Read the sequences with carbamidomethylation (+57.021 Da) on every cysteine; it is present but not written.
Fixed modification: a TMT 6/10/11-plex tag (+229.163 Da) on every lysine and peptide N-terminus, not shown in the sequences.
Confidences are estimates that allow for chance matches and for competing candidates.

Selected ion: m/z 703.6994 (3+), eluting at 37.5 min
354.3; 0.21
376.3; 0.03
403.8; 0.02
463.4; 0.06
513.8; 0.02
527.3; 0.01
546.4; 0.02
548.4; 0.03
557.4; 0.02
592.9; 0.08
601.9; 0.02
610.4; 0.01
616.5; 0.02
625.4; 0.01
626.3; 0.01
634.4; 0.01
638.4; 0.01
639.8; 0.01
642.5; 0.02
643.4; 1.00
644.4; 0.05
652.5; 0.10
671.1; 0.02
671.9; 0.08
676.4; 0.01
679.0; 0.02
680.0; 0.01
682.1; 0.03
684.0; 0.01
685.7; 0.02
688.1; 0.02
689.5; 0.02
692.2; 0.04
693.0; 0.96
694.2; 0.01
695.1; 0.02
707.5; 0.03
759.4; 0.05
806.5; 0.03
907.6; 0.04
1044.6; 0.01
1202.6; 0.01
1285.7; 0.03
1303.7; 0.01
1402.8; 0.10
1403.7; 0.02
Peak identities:
376.3 → y(1) +K
463.4 → y(2) +S
610.4 → y(3) +M(ox)
707.5 → y(4) +P
806.5 → y(5) +V
403.8 → y(5)(2+)
907.6 → y(6) +T
759.4 → b(5)
1202.6 → b(10)
601.9 → b(10)(2+)
1303.7 → b(11) +T
652.5 → b(11)(2+)
1402.8 → b(12) +V
689.5 → y(4)-H2O
557.4 → b(9)-H2O(2+)
592.9 → b(10)-H2O(2+)
1285.7 → b(11)-H2O
643.4 → b(11)-H2O(2+)
693.0 → b(12)-H2O(2+)
354.3 → b(2)-H2O or y(4)(2+)
1403.7 → b(12) M+1
Proposed peptides:
1) AAEEEPSTSATVPM(ox)SK (prob. 99%)
PTMs: oxidation on M14 | Elemental formula: C83[13C]8H151N19[15N]2O33S | Share of listed intensity explained: 84% | Source protein: RING-type E3 ubiquitin-protein ligase PPIL2 (PPIL2, Q13356) | Residues: 492-507 | Protein's organism: Homo sapiens | Residues whose order the peaks leave open: A1-E5, P6-A10

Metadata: In terms of species, the sample is from Homo sapiens. Sample details: run type: fraction series; strain: Jurkat; material: cells; health: T-cell acute lymphoblastic leukemia cell line; time: 4 hours; tmt channels: vehicle (DMSO) x3, ALV1 1 µM, ALV2 1 µM; fraction: 12. The protein sample was treated with trypsin for digestion. Instrument used: Orbitrap Fusion Lumos. Fragmentation used: CID. Fragments were measured at unit resolution, so match them within 0.5 m/z.